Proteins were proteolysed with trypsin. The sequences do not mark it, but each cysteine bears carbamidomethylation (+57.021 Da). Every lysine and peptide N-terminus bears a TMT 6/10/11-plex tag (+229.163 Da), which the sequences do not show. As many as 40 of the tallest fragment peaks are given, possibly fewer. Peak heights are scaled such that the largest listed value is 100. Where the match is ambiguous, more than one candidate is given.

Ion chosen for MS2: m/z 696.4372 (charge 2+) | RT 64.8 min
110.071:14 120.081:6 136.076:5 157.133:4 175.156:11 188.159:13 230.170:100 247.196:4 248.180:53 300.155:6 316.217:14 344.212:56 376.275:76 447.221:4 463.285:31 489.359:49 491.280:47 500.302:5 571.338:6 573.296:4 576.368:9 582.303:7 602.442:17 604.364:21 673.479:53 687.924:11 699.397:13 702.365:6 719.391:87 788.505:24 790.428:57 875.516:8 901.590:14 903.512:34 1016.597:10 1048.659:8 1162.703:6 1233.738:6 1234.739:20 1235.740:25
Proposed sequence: NFIDAIIK, probability 99%
PTMs: only the fixed ones
Molecular formula: C60[13C]8H112N12[15N]2O16
Calculated monoisotopic mass: 1390.8590 Da
Bond coverage: 7 of 7
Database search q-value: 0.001
Precursor neutral mass: 1390.860 Da
Residues whose order the peaks leave open: none
Identified fragments: 376.275 -> y1, 489.359 -> y2, 602.442 -> y3, 673.479 -> y4, 788.505 -> y5, 901.590 -> y6, 1048.659 -> y7, 344.212 -> b1, 491.280 -> b2, 604.364 -> b3, 719.391 -> b4, 790.428 -> b5, 903.512 -> b6, 1016.597 -> b7, 702.365 -> b4-NH3, 316.217 -> a1, 463.285 -> a2, 576.368 -> a3, 875.516 -> a6, 687.924 -> p-NH3^2+, 300.155 -> internal-IDA, 447.221 -> internal-FIDA, 120.081 -> F immonium, 230.170 -> intact tag